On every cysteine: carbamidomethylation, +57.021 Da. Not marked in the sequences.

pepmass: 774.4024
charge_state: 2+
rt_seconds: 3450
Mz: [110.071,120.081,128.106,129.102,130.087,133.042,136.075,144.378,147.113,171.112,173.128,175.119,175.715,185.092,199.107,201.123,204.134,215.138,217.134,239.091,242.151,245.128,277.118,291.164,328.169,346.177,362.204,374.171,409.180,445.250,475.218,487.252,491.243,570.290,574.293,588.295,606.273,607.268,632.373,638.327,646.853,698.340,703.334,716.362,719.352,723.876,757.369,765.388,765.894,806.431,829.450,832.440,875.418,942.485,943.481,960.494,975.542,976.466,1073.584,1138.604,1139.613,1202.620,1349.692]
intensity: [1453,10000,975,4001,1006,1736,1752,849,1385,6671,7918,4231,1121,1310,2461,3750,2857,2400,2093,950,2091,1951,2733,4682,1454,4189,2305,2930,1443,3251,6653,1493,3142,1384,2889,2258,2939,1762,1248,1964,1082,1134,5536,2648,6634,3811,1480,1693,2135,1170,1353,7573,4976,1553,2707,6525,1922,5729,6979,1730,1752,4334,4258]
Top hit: TPFELQIIDEASGK
ID confidence: very strong, 99%
Other possibilities: none close
Monoisotopic mass: 1546.7879 Da
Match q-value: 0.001
Protein: ABC transporter domain-containing protein (CAUS1442_LOCUS6979, A0A7R9ZNJ1)
Protein positions: 230-243
Measured neutral mass: 1546.790 Da
Order taken from the database: none
Fragment ions: 120.081 is F immonium, 129.102 is y1-H2O, 130.087 is y1-NH3, 147.113 is y1, 171.112 is a2, 199.107 is b2, 204.134 is y2, 217.134 is internal PF-CO, 242.151 is internal LQ, 245.128 is internal PF, 277.118 is internal FE, 291.164 is y3, 328.169 is b3-H2O, 346.177 is b3, 362.204 is y4, 374.171 is internal PFE, 475.218 is b4, 487.252 is internal PFEL, 491.243 is y5, 570.290 is b5-H2O, 588.295 is b5, 606.273 is y6, 698.340 is b6-H2O, 716.362 is b6, 719.352 is y7, 723.876 is y13++, 765.388 is prec-H2O++, 765.894 is prec-NH3++, 829.450 is b7, 832.440 is y8, 942.485 is y9-H2O, 943.481 is y9-NH3, 960.494 is y9, 1073.584 is y10, 1202.620 is y11, 1349.692 is y12

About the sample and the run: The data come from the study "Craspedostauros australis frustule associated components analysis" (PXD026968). Biological source: Craspedostauros australis. Experimental condition: material: frustule (cell wall) extract. The digesting enzyme was trypsin. The instrument was Q Exactive HF.